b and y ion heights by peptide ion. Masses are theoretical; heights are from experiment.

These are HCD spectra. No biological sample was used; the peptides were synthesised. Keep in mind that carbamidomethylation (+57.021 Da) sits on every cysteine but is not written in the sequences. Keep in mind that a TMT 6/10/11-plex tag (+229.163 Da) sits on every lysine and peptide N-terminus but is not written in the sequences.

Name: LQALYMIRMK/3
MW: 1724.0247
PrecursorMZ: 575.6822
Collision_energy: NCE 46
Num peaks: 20
332.212 30 y3 2+
343.254 470 b1
376.276 569 y1
454.275 20 y5 2+
471.313 689 b2
507.316 509 y2
535.806 30 y6 2+
542.350 999 b3
609.865 20 b8 2+
655.434 759 b4
663.417 30 y3
691.896 90 y9 2+
818.497 410 b5
907.542 50 y5
949.538 110 b6
1062.622 60 b7
1070.605 130 y6
1183.689 70 y7
1254.726 90 y8
1382.785 50 y9

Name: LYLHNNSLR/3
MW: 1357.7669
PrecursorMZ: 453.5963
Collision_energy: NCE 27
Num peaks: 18
175.119 180 y1
288.203 40 y2
343.254 120 b1
370.694 559 y6 2+
375.235 140 y3
378.734 649 b4 2+
427.236 40 y7 2+
435.755 400 b5 2+
489.278 430 y4
492.777 150 b6 2+
506.318 579 b2
508.767 50 y8 2+
536.293 110 b7 2+
592.835 20 b8 2+
603.321 999 y5
619.402 939 b3
740.380 110 y6
756.461 30 b4

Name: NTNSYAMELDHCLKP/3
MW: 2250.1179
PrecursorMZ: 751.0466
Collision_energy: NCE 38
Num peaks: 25
116.071 10 y1
344.213 180 b1
442.255 230 y5 2+
445.261 130 b2
473.328 729 y2
499.768 50 y6 2+
556.310 20 y7 2+
559.304 220 b3
586.413 440 y3
646.336 529 b4
746.443 659 y4
753.348 230 b11 2+
809.399 629 b5
833.364 160 b12 2+
880.436 999 b6
883.502 290 y5
889.906 50 b13 2+
998.529 150 y6
1011.477 350 b7
1111.613 50 y7
1140.519 440 b8
1240.656 40 y8
1253.603 110 b9
1368.630 430 b10
1442.733 20 y10

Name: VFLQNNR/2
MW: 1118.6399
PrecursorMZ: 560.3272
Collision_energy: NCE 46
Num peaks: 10
175.119 999 y1
289.162 50 y2
329.239 539 b1
403.205 50 y3
476.307 659 b2
531.263 50 y4
589.391 250 b3
644.347 60 y5
717.450 70 b4
791.416 80 y6

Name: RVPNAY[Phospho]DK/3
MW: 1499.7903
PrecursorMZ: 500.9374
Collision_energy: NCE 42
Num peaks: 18
193.639 440 b1 2+
243.174 40 b2 2+
246.155 50 y2 2+
348.721 360 b4 2+
376.276 999 y1
384.240 250 b5 2+
386.271 410 b1
485.340 80 b2
491.303 809 y2
505.755 140 b6 2+
508.736 80 y6 2+
563.268 330 b7 2+
696.435 60 b4
734.332 260 y3
767.473 70 b5
805.369 180 y4
919.412 70 y5
1016.465 60 y6

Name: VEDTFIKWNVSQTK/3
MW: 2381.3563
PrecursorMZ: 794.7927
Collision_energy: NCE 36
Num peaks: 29
329.239 384 b1
376.276 461 y1
458.281 282 b2
477.323 410 y2
573.308 922 b3
605.382 256 y3
646.387 717 b7 2+
674.356 230 b4
692.414 897 y4
724.935 282 y8 2+
739.426 256 b8 2+
781.477 128 y9 2+
791.482 333 y5
796.448 743 b9 2+
821.424 384 b5
845.982 307 b10 2+
855.011 128 y10 2+
889.498 154 b11 2+
905.525 999 y6
934.508 359 b6
953.527 128 b12 2+
963.048 154 y12 2+
1004.051 77 b13 2+
1027.570 307 y13 2+
1091.605 538 y7
1291.766 154 b7
1448.863 77 y8
1561.947 26 y9
1591.888 26 b9

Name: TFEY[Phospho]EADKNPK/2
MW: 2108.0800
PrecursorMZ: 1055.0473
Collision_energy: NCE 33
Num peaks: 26
331.218 230 b1
376.276 120 y1
473.328 999 y2
478.286 130 b2
565.850 30 y6 2+
587.371 210 y3
607.329 190 b3
751.886 40 y8 2+
761.865 30 b8 2+
816.408 30 y9 2+
818.887 190 b9 2+
850.359 70 b4
867.413 40 b10 2+
889.942 130 y10 2+
944.629 759 y4
979.401 120 b5
1050.438 70 b6
1059.656 90 y5
1130.693 110 y6
1165.465 509 b7
1259.736 40 y7
1502.766 40 y8
1522.723 70 b8
1631.808 30 y9
1636.766 190 b9
1778.877 40 y10

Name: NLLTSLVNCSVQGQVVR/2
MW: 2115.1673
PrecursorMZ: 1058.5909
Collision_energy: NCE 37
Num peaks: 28
175.119 310 y1
274.187 70 y2
344.213 999 b1
373.256 50 y3
457.297 979 b2
501.314 40 y4
558.336 130 y5
570.381 699 b3
671.429 340 b4
686.394 110 y6
758.461 300 b5
785.463 80 y7
871.545 270 b6
872.495 130 y8
970.613 240 b7
1032.526 130 y9
1084.656 90 b8
1146.568 270 y10
1244.687 20 b9
1245.637 220 y11
1331.719 40 b10
1358.721 100 y12
1430.787 20 b11
1445.753 160 y13
1546.801 230 y14
1558.846 10 b12
1659.885 90 y15
1772.969 30 y16